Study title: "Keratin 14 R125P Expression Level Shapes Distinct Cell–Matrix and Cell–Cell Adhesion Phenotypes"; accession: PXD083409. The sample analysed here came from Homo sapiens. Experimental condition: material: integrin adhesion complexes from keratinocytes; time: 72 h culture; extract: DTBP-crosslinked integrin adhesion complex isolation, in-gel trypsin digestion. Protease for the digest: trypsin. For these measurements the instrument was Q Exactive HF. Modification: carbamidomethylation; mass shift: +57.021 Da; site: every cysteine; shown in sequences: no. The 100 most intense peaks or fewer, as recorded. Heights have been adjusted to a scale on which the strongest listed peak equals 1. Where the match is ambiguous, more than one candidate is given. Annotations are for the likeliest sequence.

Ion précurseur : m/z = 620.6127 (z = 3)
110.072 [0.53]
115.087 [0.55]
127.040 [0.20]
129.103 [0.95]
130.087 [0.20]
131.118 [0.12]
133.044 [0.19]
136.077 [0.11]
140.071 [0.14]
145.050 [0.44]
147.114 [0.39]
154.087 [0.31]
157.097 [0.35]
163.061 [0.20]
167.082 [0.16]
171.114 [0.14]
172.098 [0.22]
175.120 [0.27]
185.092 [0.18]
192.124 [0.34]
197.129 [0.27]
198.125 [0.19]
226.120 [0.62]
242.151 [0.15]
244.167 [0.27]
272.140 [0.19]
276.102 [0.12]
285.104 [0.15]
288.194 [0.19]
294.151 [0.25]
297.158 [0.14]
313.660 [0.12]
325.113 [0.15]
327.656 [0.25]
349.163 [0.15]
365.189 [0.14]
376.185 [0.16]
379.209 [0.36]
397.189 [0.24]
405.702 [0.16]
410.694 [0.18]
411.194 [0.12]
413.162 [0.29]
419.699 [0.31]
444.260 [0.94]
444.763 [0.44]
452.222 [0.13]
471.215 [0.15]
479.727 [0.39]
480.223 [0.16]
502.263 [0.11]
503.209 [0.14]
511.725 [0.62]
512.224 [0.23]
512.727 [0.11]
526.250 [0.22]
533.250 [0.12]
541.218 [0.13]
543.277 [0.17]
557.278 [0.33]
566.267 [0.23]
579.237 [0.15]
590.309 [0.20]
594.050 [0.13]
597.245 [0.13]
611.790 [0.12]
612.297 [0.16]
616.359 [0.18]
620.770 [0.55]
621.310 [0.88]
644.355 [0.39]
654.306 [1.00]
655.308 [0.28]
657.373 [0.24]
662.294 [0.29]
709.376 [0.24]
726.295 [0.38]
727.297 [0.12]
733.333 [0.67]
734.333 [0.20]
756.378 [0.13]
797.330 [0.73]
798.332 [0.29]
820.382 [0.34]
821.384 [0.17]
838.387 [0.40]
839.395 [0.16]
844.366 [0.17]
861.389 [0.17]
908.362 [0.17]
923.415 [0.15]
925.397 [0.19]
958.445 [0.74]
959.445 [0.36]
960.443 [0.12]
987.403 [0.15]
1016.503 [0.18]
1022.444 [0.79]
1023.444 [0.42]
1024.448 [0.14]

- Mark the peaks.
  y1 +K 147.11, y2 +M[Oxidation] 294.15, y3 +A 365.19, y4 +S 452.22, y5 +N 566.27, y6 +C 726.30, y7 +A 797.33, y8 +Q 925.40, y9 +P 1022.44, y9^2+ 511.73, b2 +IQ 242.15, b3 +H 379.21, b4 +M[Oxidation] 526.25, b5 +Q 654.31, b5^2+ 327.66, b6^2+ +P 376.19, b7 +S 838.39, b7^2+ 419.70, y1-H2O 129.10, y1-NH3 130.09, y5-CH4SO 502.26, y6-CH4SO 662.29, y8-CH4SO 861.39, y8-NH3 908.36, y9-CH4SO 958.45, y9-CH4SO^2+ 479.73, y9-NH3^2+ 503.21, b5-CH4SO 590.31, b6-H2O 733.33, b7-H2O 820.38, b7-H2O^2+ 410.69, internal PQA 297.16, internal QHM[Oxidation] 413.16, internal QHM[Oxidation]Q 541.22, H immonium 110.07, C(cam) immonium 133.04, b7-H2O^2+ isotope 411.19, y9^2+ isotope 512.22, y9^2+ 2nd isotope 512.73, b5 isotope 655.31, y6 isotope 727.30, b6-H2O isotope 734.33, y7 isotope 798.33, b7-H2O isotope 821.38, b7 isotope 839.40, y9-CH4SO isotope 959.45, y9-CH4SO 2nd isotope 960.44, y9 isotope 1023.44, y9 2nd isotope 1024.45

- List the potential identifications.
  {"IQHM[Oxidation]QPSPQACNSAM[Oxidation]K": "99%"}

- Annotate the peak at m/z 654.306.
  Identity of m/z 654.306: b5 - the first 5 residues (IQHMQ), charge 1+.

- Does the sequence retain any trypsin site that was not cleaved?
  No.